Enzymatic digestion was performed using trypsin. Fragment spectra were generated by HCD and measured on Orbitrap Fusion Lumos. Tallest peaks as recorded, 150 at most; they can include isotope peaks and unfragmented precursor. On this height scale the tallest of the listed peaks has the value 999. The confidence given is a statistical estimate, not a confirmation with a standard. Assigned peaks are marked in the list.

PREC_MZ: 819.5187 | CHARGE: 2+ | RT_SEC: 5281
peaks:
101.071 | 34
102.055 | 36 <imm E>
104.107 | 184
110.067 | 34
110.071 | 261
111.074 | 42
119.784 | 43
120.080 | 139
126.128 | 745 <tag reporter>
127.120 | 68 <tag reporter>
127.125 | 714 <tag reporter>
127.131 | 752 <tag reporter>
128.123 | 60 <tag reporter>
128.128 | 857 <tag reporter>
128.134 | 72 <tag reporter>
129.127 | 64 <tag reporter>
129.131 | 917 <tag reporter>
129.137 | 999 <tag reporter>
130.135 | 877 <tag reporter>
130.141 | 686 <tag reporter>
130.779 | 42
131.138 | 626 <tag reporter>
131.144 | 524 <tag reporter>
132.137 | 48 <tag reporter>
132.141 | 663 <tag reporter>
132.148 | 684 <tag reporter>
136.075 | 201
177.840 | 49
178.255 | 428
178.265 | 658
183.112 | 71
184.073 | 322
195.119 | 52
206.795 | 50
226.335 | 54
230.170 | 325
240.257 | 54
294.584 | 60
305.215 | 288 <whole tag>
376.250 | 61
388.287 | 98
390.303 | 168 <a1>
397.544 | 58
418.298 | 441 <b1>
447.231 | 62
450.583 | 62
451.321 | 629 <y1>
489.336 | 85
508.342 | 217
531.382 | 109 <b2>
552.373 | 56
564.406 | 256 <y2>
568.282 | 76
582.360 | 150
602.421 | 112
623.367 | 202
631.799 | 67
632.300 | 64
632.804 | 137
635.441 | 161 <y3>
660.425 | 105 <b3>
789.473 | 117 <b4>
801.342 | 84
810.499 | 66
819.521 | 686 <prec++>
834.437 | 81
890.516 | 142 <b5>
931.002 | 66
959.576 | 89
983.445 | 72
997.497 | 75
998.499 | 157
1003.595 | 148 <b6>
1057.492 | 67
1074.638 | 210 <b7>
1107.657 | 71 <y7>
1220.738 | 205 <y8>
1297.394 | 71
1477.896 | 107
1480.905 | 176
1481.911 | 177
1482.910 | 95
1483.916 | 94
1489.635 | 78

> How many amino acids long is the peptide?
The peptide is 9 residues long.

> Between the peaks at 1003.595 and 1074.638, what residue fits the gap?
It works out to 71.043, which fits alanine (A) (residue mass 71.037).

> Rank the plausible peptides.
[TMTpro]-IIEETLALK[TMTpro] (prob. 99%)

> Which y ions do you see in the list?
y1, y2, y3, y7 and y8.

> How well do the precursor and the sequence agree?
Error -2.0 ppm vs. calculated m/z 819.5203.

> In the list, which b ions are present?
b1, b2, b3, b4, b5, b6 and b7.

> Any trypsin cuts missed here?
Count: 0.